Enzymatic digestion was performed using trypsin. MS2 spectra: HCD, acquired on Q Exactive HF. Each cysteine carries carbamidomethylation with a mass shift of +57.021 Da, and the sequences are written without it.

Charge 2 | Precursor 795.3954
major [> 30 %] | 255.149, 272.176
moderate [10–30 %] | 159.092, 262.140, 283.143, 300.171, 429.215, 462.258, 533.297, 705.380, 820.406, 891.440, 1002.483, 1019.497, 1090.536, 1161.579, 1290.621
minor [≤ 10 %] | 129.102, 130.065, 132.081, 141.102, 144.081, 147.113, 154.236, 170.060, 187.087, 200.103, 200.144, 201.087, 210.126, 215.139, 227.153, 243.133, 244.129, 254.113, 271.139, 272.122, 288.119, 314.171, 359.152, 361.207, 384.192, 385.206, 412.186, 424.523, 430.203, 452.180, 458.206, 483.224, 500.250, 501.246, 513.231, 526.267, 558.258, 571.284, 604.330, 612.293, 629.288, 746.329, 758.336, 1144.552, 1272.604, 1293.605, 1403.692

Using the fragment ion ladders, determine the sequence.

The uncharged mass of the precursor at m/z 795.3954 (2+) is 1588.776 Da.

Reading from the C-terminal end, the y series starts at water plus a proton (19.018):
y1 147.113: +128.095 = K
y2 262.140: +115.027 = D
y3 361.207: +99.067 = V
y4 462.258: +101.051 = T
y5 533.297: +71.039 = A
y6 604.330: +71.033 = A
y7 705.380: +101.050 = T
y8 820.406: +115.026 = D
y9 891.440: +71.034 = A
y10 1019.497: +128.057 = Q
y11 1090.536: +71.039 = A
y12 1161.579: +71.043 = A
y13 1290.621: +129.042 = E
y14 1403.692: +113.071 = L/I
MH+ exceeds the last y ion by 186.09, corresponding to W

Starting from a proton (1.007), the b series reads from the N-terminus:
b2 300.171: +299.164 = a gap, perhaps L/I + W
b3 429.215: +129.044 = E
b4 500.250: +71.035 = A
b5 571.284: +71.034 = A

Record: peptide WIEAAQADTAATVDK, matched; mass 1588.773 Da, calculated. These steps cannot tell L from I.

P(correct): 99%
Identified fragments:
m/z 129.102: y1-H2O
m/z 147.113: y1
m/z 159.092: imm. W
m/z 200.103: internal AQ
m/z 201.087: internal EA
m/z 215.139: internal IE-CO
m/z 243.133: internal IE
m/z 244.129: y2-H2O
m/z 254.113: internal EAA-H2O
m/z 262.140: y2
m/z 271.139: internal AAQ
m/z 272.122: internal EAA
m/z 272.176: a2
m/z 288.119: internal ADT
m/z 300.171: b2
m/z 314.171: internal IEA
m/z 361.207: y3
m/z 385.206: internal IEAA
m/z 429.215: b3
m/z 462.258: y4
m/z 500.250: b4
m/z 501.246: y10-H2O++
m/z 533.297: y5
m/z 571.284: b5
m/z 604.330: y6
m/z 705.380: y7
m/z 820.406: y8
m/z 891.440: y9
m/z 1002.483: y10-NH3
m/z 1019.497: y10
m/z 1090.536: y11
m/z 1144.552: y12-NH3
m/z 1161.579: y12
m/z 1272.604: y13-H2O
m/z 1290.621: y13
m/z 1403.692: y14